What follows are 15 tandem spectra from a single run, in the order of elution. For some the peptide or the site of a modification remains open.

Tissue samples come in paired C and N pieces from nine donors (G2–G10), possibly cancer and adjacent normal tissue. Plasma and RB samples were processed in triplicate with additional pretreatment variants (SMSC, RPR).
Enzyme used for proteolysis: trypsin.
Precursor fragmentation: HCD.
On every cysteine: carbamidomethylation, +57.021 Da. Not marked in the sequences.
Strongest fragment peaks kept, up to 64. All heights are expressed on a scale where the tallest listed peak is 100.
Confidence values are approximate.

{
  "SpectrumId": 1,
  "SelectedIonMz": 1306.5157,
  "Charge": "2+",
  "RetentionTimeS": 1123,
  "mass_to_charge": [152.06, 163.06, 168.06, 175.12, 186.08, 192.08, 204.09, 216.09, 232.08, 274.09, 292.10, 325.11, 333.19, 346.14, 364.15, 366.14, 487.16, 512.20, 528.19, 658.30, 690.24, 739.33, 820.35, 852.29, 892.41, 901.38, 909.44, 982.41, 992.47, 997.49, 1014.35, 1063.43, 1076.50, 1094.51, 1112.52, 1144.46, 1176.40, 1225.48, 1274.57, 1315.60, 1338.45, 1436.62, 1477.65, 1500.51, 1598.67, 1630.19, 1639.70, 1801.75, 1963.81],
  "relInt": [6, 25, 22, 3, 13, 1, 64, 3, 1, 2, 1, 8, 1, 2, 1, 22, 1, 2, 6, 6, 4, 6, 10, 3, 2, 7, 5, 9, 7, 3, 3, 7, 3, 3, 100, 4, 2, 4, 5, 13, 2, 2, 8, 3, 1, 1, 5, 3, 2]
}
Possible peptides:
#1 DTFVNASR carrying about 1703 Da of N-glycan of unsettled composition (confidence 90%)
Assigned peaks: 168.06 oxonium HexNAc-2H2O, 175.12 y1, 186.08 oxonium HexNAc-H2O, 204.09 oxonium HexNAc, 333.19 y3, 346.14 b3-18, 364.15 b3, 366.14 oxonium HexHexNAc, 528.19 oxonium Hex2HexNAc, 658.30 Y2^2+, 739.33 Y3^2+, 820.35 Y4^2+, 901.38 Y5^2+, 909.44 Y0, 1112.52 Y1, 1315.60 Y2, 1477.65 Y3, 1639.70 Y4, 1801.75 Y5

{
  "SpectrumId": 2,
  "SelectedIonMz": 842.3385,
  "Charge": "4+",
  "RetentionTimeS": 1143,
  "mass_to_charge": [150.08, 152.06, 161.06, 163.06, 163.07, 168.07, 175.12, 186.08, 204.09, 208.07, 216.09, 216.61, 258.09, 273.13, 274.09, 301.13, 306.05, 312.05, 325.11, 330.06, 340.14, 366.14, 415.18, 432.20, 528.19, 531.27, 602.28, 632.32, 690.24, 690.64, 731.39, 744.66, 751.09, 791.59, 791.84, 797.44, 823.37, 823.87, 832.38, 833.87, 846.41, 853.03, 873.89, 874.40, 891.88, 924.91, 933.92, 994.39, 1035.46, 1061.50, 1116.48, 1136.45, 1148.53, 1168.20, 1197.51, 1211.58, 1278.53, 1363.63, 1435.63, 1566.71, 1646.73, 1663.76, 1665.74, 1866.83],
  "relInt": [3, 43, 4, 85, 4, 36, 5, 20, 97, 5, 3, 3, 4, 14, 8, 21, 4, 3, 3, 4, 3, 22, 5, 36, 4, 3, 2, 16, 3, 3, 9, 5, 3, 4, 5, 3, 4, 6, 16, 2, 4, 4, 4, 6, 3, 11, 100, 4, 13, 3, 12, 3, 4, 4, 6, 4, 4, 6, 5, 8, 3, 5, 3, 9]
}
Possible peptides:
#1 HYTN(HexNAc2Hex8)SSQDVTVPCR (confidence 90%)
Assigned peaks: 168.07 oxonium HexNAc-2H2O, 175.12 y1, 186.08 oxonium HexNAc-H2O, 204.09 oxonium HexNAc, 216.61 y3^2+, 258.09 internal PC, 273.13 a2, 301.13 b2, 366.14 oxonium HexHexNAc, 415.18 y3-17, 432.20 y3, 528.19 oxonium Hex2HexNAc, 531.27 y4, 632.32 y5, 690.64 Y2^3+, 731.39 y6, 744.66 Y3^3+, 832.38 Y0^2+, 846.41 y7, 933.92 Y1^2+, 1035.46 Y2^2+, 1061.50 y9, 1116.48 Y3^2+, 1148.53 y10, 1197.51 Y4^2+, 1278.53 Y5^2+, 1363.63 y12, 1663.76 Y0, 1866.83 Y1

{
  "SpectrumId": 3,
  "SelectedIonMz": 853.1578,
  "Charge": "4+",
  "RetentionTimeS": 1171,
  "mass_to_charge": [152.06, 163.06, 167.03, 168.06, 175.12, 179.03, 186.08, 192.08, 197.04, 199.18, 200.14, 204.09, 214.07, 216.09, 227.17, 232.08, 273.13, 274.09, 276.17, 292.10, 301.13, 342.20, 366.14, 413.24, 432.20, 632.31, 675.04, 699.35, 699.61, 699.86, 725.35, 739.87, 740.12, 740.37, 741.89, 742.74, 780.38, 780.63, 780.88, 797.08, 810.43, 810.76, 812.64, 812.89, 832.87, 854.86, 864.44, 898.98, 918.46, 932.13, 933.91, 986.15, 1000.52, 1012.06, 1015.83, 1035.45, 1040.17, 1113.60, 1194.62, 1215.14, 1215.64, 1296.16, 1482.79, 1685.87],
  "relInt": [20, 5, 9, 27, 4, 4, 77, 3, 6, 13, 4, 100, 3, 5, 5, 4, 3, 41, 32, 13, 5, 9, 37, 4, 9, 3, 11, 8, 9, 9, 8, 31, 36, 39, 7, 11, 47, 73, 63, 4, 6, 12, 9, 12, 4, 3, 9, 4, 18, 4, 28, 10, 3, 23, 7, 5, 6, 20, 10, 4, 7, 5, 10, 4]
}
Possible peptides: not identified

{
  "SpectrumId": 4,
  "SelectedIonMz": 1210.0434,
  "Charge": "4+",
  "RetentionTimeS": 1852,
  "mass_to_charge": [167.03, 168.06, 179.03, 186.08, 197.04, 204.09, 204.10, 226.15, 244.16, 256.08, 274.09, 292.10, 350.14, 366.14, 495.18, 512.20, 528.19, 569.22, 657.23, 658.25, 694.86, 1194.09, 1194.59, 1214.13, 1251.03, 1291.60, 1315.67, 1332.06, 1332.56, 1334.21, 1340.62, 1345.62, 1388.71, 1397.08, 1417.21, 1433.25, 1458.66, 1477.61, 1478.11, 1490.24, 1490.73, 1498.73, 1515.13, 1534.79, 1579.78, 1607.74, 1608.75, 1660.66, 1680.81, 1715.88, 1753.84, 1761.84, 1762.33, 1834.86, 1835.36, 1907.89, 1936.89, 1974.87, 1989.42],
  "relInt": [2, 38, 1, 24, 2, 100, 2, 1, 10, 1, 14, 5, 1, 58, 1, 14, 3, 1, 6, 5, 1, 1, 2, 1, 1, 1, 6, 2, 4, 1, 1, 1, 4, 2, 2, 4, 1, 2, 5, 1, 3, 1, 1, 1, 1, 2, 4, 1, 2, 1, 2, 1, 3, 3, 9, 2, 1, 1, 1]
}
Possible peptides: not identified

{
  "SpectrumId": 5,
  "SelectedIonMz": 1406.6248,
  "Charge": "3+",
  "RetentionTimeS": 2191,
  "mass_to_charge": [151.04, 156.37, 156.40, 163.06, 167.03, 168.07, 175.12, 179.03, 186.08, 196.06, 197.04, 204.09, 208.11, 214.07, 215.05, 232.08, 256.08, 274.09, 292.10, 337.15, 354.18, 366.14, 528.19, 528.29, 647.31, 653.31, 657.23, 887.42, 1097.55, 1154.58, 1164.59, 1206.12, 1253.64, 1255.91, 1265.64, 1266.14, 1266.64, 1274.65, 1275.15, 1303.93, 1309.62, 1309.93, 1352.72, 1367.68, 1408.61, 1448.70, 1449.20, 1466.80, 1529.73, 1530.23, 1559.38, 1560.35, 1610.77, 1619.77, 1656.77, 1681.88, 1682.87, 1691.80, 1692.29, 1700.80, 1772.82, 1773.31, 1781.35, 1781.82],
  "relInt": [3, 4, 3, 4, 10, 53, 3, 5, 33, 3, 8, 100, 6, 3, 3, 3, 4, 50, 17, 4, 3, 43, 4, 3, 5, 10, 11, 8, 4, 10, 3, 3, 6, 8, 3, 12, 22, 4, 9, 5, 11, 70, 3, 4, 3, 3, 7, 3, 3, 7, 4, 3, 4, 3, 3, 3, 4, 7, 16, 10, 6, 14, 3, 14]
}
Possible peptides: no peptide assigned

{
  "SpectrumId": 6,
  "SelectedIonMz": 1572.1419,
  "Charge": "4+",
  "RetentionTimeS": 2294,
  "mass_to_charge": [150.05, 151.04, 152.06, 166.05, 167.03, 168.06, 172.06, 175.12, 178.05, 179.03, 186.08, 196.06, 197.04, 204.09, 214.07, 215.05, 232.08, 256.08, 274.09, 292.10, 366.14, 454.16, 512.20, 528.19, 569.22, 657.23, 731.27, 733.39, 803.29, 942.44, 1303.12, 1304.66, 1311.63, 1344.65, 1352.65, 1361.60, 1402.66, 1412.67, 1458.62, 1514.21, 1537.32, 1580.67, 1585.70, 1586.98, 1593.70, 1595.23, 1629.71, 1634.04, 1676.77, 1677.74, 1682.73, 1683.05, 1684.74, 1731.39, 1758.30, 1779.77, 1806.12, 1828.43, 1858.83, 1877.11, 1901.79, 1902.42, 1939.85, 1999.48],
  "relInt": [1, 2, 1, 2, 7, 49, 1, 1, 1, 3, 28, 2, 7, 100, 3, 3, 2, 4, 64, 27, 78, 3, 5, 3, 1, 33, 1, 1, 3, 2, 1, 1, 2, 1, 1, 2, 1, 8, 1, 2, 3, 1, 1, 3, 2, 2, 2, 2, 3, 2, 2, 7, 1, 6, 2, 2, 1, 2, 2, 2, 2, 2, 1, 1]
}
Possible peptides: no confident match

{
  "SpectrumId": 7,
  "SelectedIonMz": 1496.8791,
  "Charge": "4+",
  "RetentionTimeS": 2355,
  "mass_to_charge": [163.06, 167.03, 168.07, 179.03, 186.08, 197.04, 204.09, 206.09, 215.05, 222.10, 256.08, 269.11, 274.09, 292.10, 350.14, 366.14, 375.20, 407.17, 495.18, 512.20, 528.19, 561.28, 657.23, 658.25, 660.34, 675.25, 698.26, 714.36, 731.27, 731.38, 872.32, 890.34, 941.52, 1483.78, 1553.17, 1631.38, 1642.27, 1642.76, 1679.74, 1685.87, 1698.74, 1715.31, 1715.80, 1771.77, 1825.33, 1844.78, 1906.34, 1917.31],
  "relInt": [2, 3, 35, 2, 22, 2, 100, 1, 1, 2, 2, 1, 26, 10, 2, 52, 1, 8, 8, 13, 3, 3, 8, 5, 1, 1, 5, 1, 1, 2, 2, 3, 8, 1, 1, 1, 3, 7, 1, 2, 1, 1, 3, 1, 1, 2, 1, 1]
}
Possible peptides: no peptide assigned

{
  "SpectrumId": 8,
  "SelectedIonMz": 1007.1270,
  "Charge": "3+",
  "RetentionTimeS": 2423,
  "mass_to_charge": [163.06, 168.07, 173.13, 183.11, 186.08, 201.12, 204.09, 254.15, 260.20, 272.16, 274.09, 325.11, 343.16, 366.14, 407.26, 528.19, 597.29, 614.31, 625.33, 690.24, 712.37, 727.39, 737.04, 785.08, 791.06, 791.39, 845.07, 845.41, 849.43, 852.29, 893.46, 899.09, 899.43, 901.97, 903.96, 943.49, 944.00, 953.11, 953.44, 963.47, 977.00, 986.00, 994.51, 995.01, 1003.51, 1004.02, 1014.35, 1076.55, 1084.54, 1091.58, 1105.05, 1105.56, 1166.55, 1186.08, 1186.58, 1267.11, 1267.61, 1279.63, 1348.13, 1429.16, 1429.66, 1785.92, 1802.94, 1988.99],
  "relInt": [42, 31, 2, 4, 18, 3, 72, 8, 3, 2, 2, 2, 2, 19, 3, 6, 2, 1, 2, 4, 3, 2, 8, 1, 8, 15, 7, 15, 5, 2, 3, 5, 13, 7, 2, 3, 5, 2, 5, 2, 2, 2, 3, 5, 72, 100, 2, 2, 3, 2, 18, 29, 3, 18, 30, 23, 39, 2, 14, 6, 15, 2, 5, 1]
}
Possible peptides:
#1 LSALDNLLNHSSMFLK, glycosylated (about 1216 Da of glycan, composition uncertain) (confidence 90%)
Assigned peaks: 168.07 oxonium HexNAc-2H2O, 173.13 a2, 183.11 b2-18, 186.08 oxonium HexNAc-H2O, 201.12 b2, 204.09 oxonium HexNAc, 254.15 b3-18, 260.20 y2, 272.16 b3, 343.16 internal LDN, 366.14 oxonium HexHexNAc, 407.26 y3, 528.19 oxonium Hex2HexNAc, 597.29 b6-17, 614.31 b6, 625.33 y5, 712.37 y6, 727.39 b7, 737.04 Y2^3+, 791.06 Y3^3+, 791.39 Y3^3+ iso1, 845.07 Y4^3+, 845.41 Y4^3+ iso1, 849.43 y7, 899.09 Y5^3+, 899.43 Y5^3+ iso1, 901.97 Y0^2+, 963.47 y8, 1003.51 Y1^2+, 1004.02 Y1^2+ iso1, 1076.55 y9, 1091.58 b10, 1105.05 Y2^2+, 1105.56 Y2^2+ iso1, 1186.08 Y3^2+, 1186.58 Y3^2+ iso1, 1267.11 Y4^2+, 1267.61 Y4^2+ iso1, 1348.13 Y5^2+, 1802.94 Y0

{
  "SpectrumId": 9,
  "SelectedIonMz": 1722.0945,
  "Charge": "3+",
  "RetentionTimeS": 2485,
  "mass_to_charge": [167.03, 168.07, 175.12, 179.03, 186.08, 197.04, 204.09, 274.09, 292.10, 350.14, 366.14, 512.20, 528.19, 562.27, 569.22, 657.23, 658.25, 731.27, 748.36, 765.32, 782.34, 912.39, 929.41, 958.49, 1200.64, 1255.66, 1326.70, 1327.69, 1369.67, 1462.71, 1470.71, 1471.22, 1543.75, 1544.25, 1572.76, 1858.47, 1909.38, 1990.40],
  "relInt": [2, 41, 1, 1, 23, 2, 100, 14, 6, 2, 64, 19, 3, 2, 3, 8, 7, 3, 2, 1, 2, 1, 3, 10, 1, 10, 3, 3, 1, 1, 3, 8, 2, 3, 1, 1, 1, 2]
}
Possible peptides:
#1 NPNNDQVFPNGTLAPSIPIWGGSWR carrying about 2426 Da of N-glycan of unsettled composition, taking the precursor as the M+1 isotope peak (confidence 90%)
Assigned peaks: 168.07 oxonium HexNAc-2H2O, 175.12 y1, 186.08 oxonium HexNAc-H2O, 204.09 oxonium HexNAc, 366.14 oxonium HexHexNAc, 512.20 oxonium HexHexNAcFuc, 528.19 oxonium Hex2HexNAc, 562.27 y5, 748.36 y6, 765.32 b7-17, 782.34 b7, 929.41 b8, 958.49 y8, 1255.66 y11, 1326.70 y12, 1327.69 y12 iso1, 1470.71 Y1^2+, 1471.22 Y1^2+ iso1, 1543.75 Y1+Fuc^2+, 1544.25 Y1+Fuc^2+ iso1

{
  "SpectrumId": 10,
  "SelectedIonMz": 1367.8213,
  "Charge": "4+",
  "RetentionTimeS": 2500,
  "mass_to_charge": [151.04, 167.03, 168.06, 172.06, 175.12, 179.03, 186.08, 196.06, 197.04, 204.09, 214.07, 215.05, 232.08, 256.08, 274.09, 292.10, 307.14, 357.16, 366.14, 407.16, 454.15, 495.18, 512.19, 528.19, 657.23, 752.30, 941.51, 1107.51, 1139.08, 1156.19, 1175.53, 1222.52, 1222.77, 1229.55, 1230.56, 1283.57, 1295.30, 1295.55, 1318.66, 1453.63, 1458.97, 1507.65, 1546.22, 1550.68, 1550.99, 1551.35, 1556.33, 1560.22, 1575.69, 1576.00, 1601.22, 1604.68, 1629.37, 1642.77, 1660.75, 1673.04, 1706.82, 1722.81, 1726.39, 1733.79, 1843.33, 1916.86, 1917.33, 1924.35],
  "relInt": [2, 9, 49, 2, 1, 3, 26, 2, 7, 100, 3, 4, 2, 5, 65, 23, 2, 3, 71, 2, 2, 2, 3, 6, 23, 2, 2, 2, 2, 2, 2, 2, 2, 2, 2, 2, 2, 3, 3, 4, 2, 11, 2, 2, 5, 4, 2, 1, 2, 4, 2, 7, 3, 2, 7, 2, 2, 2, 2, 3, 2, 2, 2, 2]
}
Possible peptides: not identified

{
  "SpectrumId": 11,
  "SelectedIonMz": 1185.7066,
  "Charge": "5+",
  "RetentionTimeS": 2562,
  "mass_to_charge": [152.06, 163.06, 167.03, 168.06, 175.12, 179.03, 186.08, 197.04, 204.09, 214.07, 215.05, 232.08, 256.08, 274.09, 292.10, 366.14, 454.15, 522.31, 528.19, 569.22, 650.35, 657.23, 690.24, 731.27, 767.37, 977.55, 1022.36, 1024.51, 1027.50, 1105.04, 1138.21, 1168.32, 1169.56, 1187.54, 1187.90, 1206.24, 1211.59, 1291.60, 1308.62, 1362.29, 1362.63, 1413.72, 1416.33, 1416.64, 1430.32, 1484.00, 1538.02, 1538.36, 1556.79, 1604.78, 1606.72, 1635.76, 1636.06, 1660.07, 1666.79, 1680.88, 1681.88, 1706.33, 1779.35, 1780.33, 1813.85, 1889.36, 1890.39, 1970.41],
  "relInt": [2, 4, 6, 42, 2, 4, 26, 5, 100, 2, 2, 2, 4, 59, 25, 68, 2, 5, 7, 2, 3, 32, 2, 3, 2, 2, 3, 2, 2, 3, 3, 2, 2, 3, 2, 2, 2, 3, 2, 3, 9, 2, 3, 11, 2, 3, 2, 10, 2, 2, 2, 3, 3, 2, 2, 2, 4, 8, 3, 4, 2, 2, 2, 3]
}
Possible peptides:
#1 IN(HexNAc5Hex6Fuc1NeuAc2)GTQICPNDLVAFHDFSSDLENVPHLR (confidence 90%)
Assigned peaks: 168.06 oxonium HexNAc-2H2O, 175.12 y1, 186.08 oxonium HexNAc-H2O, 204.09 oxonium HexNAc, 274.09 oxonium NeuAc-H2O, 292.10 oxonium NeuAc, 366.14 oxonium HexHexNAc, 522.31 y4, 528.19 oxonium Hex2HexNAc, 657.23 oxonium HexHexNAcNeuAc, 977.55 y8, 1211.59 y21^2+, 1291.60 y22^2+, 1308.62 b12-17, 1413.72 y12, 1604.78 Y0^2+, 1706.33 Y1^2+, 1779.35 Y1+Fuc^2+

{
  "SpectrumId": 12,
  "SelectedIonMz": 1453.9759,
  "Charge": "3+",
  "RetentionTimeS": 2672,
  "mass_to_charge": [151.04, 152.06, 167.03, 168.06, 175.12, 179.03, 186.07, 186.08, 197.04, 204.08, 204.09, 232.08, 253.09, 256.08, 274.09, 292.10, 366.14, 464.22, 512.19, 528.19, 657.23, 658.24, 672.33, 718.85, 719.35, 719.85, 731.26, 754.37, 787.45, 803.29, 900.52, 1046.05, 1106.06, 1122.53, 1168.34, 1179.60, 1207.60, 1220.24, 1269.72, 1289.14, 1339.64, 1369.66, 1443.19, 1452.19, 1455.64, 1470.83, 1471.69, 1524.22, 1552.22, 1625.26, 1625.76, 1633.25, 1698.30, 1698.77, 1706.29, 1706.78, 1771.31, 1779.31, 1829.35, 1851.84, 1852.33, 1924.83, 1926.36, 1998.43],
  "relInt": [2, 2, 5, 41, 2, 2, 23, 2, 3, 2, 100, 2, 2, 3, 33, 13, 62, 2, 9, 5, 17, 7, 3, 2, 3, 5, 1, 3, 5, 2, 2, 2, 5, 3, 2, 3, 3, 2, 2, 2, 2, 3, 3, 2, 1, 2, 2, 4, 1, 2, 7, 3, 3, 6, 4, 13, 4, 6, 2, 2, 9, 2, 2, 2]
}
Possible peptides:
#1 DHN(HexNAc4Hex5Fuc1NeuAc2)ATSILQQLPLLSAMR as its M+1 isotope (confidence 90%)
Assigned peaks: 168.06 oxonium HexNAc-2H2O, 175.12 y1, 186.07 oxonium HexNAc-H2O, 186.08 internal NA, 204.09 oxonium HexNAc, 253.09 b2, 274.09 oxonium NeuAc-H2O, 292.10 oxonium NeuAc, 366.14 oxonium HexHexNAc, 464.22 y4, 512.19 oxonium HexHexNAcFuc, 528.19 oxonium Hex2HexNAc, 657.23 oxonium HexHexNAcNeuAc, 787.45 y7, 900.52 y8, 1106.06 Y1^2+, 1207.60 Y2^2+, 1269.72 y11, 1369.66 Y4^2+

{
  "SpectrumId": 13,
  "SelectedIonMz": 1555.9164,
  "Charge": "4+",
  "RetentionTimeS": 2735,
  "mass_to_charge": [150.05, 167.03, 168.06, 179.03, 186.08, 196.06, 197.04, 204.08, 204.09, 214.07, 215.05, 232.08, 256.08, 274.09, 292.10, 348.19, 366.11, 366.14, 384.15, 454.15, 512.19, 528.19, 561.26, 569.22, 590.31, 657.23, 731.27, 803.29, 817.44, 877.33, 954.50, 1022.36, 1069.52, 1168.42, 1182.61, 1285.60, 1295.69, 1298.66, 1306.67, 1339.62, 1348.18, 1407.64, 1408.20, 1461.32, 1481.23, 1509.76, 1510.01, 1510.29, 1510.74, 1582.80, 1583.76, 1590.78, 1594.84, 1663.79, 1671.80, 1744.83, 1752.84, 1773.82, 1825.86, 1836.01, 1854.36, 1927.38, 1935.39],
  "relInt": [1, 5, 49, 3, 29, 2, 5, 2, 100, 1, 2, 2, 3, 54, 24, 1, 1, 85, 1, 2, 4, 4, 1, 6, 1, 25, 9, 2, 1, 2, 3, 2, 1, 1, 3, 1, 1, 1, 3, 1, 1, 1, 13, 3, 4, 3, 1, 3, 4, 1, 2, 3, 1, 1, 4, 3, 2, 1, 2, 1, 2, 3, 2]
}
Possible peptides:
#1 AFENVTDLQWLILDHNLLENSK carrying about 3608 Da of N-glycan of unsettled composition (confidence 90%)
Assigned peaks: 168.06 oxonium HexNAc-2H2O, 186.08 oxonium HexNAc-H2O, 204.09 oxonium HexNAc, 274.09 oxonium NeuAc-H2O, 292.10 oxonium NeuAc, 348.19 y3, 366.14 oxonium HexHexNAc, 512.19 oxonium HexHexNAcFuc, 528.19 oxonium Hex2HexNAc, 561.26 b5, 590.31 y5, 657.23 oxonium HexHexNAcNeuAc, 817.44 y7, 954.50 y8, 1069.52 y9, 1182.61 y10, 1295.69 y11, 1306.67 Y0^2+, 1408.20 Y1^2+, 1481.23 Y1+Fuc^2+, 1509.76 Y2^2+, 1590.78 Y3^2+, 1594.84 y13, 1671.80 Y4^2+, 1752.84 Y5^2+, 1836.01 y15

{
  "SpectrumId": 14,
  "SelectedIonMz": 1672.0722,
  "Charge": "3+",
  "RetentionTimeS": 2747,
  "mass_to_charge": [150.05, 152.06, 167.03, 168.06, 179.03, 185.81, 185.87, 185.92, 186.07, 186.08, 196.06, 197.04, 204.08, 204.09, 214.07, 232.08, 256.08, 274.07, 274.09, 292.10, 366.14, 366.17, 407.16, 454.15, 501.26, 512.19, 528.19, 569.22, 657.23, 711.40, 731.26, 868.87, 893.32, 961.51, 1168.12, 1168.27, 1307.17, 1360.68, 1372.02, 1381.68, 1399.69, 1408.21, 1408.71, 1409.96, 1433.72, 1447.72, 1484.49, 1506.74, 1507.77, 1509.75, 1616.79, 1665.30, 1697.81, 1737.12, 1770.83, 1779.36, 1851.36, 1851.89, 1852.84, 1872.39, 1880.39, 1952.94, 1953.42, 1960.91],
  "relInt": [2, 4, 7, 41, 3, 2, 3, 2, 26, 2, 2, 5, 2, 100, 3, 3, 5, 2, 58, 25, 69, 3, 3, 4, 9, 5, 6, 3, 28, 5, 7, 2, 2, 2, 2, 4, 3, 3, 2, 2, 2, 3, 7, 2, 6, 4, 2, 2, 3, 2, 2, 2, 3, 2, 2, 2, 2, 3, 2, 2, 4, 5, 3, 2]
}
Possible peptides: no peptide assigned

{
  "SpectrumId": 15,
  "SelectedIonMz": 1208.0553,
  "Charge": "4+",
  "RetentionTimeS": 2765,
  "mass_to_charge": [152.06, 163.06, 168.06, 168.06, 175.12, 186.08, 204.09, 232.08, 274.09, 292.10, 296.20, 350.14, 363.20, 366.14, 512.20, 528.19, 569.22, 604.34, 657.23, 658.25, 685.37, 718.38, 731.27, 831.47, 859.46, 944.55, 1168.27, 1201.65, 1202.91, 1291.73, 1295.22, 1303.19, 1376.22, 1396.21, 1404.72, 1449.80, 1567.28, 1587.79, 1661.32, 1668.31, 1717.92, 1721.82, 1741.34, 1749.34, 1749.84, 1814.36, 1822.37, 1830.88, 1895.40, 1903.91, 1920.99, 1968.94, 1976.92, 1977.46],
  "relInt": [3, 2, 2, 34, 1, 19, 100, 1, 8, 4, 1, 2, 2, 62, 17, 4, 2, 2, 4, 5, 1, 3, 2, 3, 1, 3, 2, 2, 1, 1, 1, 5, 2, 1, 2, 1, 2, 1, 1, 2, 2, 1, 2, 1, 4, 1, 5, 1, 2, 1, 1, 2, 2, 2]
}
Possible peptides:
#1 LSLLEEPGN(HexNAc5Hex6Fuc1NeuAc1)GTFTVILNQLTSR as its M+2 isotope (confidence 90%)
Assigned peaks: 168.06 oxonium HexNAc-2H2O, 175.12 y1, 186.08 oxonium HexNAc-H2O, 204.09 oxonium HexNAc, 274.09 oxonium NeuAc-H2O, 292.10 oxonium NeuAc, 296.20 b3-18, 363.20 y3, 366.14 oxonium HexHexNAc, 512.20 oxonium HexHexNAcFuc, 528.19 oxonium Hex2HexNAc, 604.34 y5, 657.23 oxonium HexHexNAcNeuAc, 685.37 b6, 718.38 y6, 831.47 y7, 859.46 y16^2+, 944.55 y8, 1201.65 Y0^2+, 1291.73 y11, 1303.19 Y1^2+, 1376.22 Y1+Fuc^2+, 1404.72 Y2^2+, 1449.80 y13, 1717.92 y16